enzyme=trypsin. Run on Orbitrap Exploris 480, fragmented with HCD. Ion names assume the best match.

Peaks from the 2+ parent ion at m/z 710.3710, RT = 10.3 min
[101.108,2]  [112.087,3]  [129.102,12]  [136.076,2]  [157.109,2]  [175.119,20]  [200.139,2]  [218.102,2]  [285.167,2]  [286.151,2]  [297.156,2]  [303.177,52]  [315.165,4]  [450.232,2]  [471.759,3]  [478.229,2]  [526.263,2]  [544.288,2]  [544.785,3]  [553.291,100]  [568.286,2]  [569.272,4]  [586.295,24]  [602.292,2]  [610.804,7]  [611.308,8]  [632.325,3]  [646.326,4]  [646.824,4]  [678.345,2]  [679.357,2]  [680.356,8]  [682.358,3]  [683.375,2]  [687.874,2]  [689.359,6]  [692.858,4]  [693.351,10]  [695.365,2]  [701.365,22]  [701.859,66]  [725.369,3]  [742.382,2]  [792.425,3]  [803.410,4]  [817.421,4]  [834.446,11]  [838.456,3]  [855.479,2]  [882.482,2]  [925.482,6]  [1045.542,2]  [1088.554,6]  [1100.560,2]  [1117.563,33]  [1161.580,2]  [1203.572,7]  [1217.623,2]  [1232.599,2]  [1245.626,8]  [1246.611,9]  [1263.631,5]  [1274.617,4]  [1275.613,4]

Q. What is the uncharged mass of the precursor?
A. The calculation (m/z − 1.00728) × 2 returns 1418.727 Da.

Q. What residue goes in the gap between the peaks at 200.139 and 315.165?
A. Taking the difference yields 115.026, in agreement with aspartate (D), residue mass 115.027.

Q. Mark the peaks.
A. 175.119 y1 +R; 303.177 y2 +Q; 586.295 y5 +PGE; 855.479 y7 +LR; 471.759 y8++ +S; 553.291 y9++ +Y; 610.804 y10++ +D; 646.326 y11++ +A; 200.139 b2 +KA; 315.165 b3 +D; 478.229 b4 +Y; 678.345 b6 +SL; 834.446 b7 +R; 1117.563 b10 +PGE; 1245.626 b11 +Q; 157.109 y1-H2O; 285.167 y2-H2O; 286.151 y2-NH3; 568.286 y5-H2O; 569.272 y5-NH3; 725.369 y6-NH3; 838.456 y7-NH3; 925.482 y8-NH3; 1088.554 y9-NH3; 544.288 y9-H2O++; 1203.572 y10-NH3; 602.292 y10-NH3++; 1274.617 y11-NH3; 297.156 b3-H2O; 817.421 b7-NH3; 101.108 a1; 450.232 a4; 1217.623 a11; 701.365 precursor-H2O++; 701.859 precursor-NH3++; 112.087 imm(R-NH3); 136.076 imm(Y); 611.308 y10++ isotope; 646.824 y11++ isotope; 1275.613 y11-NH3 isotope

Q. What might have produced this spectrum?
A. {"KADYSLRPGEQR": 0.99}